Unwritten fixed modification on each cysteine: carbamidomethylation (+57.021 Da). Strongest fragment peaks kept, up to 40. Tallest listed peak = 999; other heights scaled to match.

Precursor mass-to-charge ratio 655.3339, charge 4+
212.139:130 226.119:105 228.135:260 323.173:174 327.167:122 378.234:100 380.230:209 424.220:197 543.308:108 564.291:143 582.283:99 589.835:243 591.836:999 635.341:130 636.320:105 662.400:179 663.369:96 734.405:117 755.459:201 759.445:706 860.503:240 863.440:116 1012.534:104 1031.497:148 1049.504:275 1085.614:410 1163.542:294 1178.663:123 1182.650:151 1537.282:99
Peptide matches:
  VQQAHVAEADNWSPPQTPALW(+3.99)IR, 0.85
Molecular formula: C117H176N34O35
Mass error: +1.1 ppm
Matched intensity: 83%
Backbone bonds with an ion: 13 of 22
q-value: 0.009
Precursor neutral mass: 2617.306 Da
Matched peaks: 226.12 -> int PQ | 228.14 -> b2 | 323.17 -> b6-H2O++ | 327.17 -> int PQT | 380.23 -> y6++ | 424.22 -> int PPQT | 543.31 -> y9++ | 564.29 -> b5 | 582.28 -> b11++ | 591.84 -> y10++ | 635.34 -> y11++ | 662.40 -> y5 | 663.37 -> b6 | 734.41 -> b7 | 759.45 -> y6 | 860.50 -> y7 | 863.44 -> b8 | 1031.50 -> b10-H2O | 1049.50 -> b10 | 1085.61 -> y9 | 1163.54 -> b11 | 1182.65 -> y10

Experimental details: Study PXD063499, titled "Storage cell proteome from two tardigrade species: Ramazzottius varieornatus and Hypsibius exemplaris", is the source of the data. The study covers Ramazzottius varieornatus and Hypsibius exemplaris. Recorded for this sample: material: storage cells; treatment: starved 48 h. Cleaved with trypsin. Setup: Orbitrap Exploris 480, HCD.